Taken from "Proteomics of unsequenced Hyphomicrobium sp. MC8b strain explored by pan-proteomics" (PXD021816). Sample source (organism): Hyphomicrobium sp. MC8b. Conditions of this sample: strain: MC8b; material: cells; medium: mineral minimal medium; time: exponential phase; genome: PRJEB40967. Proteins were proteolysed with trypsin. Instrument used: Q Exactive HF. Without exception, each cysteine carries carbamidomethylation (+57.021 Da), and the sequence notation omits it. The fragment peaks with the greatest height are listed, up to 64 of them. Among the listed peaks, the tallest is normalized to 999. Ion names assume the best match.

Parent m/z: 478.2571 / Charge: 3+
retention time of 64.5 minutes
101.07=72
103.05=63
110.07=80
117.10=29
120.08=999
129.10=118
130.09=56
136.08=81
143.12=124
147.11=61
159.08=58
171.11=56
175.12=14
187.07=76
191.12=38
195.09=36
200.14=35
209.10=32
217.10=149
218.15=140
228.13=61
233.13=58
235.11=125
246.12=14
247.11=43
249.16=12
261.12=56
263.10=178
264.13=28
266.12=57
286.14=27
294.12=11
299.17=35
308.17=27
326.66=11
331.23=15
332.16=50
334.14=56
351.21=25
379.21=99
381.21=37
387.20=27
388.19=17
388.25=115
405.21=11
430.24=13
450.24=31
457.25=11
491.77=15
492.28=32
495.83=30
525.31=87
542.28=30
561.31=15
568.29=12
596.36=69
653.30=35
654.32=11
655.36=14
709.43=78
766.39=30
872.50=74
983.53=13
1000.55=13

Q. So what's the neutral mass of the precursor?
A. With 1.00728 as the proton mass, (m/z − 1.00728) × 3 = 1431.749 Da.

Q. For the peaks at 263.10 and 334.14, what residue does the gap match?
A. The two peaks differ by 71.04; this matches alanine (A), residue mass 71.04.

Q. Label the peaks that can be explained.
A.
y1 +K 147.11
y2 +A 218.15
y3 +I 331.23
y4 +G 388.25
y5 +H 525.31
y7 +IA 709.43
y8 +Y 872.50
y9 +Q 1000.55
b2 +FD 263.10
b3 +A 334.14
y1-18 129.10
y1-17 130.09
y2-18 200.14
y9-17 983.53
a2 235.11
int. AV-28 143.12
int. DA-28 159.08
int. AV 171.11
int. DA 187.07
int. HG 195.09
int. AH 209.10
int. VQ 228.13
int. AHG 266.12
int. DAV 286.14
int. AVQ 299.17
int. HGI 308.17
int. IAHG 379.21
int. QYI 405.21
immonium Q 101.07
immonium H 110.07
immonium F 120.08
immonium Y 136.08

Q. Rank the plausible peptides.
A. FDAVQYIAHGIAK
Conf.: 99%
Alternatives: none

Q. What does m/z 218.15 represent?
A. The annotation at m/z 218.15 is y2, which stands for the last 2 residues (AK), charge 1+.

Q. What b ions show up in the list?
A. b2 and b3.

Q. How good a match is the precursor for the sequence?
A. The calculated value is m/z 478.2576, and the resulting error is -1.1 ppm.